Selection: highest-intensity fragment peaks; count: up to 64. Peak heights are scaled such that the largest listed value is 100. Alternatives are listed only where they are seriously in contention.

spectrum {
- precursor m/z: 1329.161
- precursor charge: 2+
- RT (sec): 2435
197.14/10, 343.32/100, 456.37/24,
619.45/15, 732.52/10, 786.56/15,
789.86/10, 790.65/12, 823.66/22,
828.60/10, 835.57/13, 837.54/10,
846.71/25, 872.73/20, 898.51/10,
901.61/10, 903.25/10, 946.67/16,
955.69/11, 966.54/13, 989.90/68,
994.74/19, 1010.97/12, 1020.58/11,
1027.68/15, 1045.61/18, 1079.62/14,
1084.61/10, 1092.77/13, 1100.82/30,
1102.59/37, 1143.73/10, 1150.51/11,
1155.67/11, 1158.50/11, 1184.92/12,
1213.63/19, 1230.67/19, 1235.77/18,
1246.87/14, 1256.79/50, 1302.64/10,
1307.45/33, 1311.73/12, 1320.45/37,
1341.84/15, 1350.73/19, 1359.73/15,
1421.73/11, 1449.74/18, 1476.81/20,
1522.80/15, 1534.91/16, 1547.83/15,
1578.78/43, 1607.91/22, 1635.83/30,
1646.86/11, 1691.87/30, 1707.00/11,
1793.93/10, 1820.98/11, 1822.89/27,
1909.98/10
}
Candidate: TSTGFADGGATIRDVELMSEYLPVK, probability 99%
Modified residues: none; Cleavages seen: 10 of 24; Measured neutral mass: 2656.307 Da; Residues the ladder does not order: T1-T3, G4-D7, G8-R13, E16-M18, P23-K25
Ion assignments:
mz,ion
343.32,y3
989.90,y18++
1578.78,y13 or b16
1320.45,p-H2O++
1307.45,y11
1691.87,b17 or y14
1822.89,b18
846.71,y14++ or b17++
456.37,y4
1350.73,b14
1449.74,b15
1235.77,b13
619.45,y5
1079.62,y9 or b12
835.57,y7
966.54,y8 or b11
1184.92,y22++
955.69,b19++
1421.73,a15
789.86,y13++ or b16++
1909.98,b19

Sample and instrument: The study cultivates the Antarctic nanohaloarchaeon Candidatus Nanohaloarchaeum antarcticus and shows it depends on the haloarchaeal host Halorubrum lacusprofundi. Proteomics of an enrichment co-culture rich in the nanohaloarchaeon assessed its metabolic pathways and the very large SPEARE protein. Protein from one culture was separated by gel electrophoresis into molecular-weight slices, and each slice was analysed. Cell pellet bead-beaten in RIPA buffer; proteins separated on 3-8% Tris-acetate gel, silver-stained, sliced by size range, reduced, alkylated, trypsin-digested in gel; nanoLC-MS/MS on Orbitrap Fusion Lumos. The proteins had been digested by trypsin. Spectra from Orbitrap Fusion Lumos. Low-resolution MS/MS; allow 0.5 m/z on fragment masses.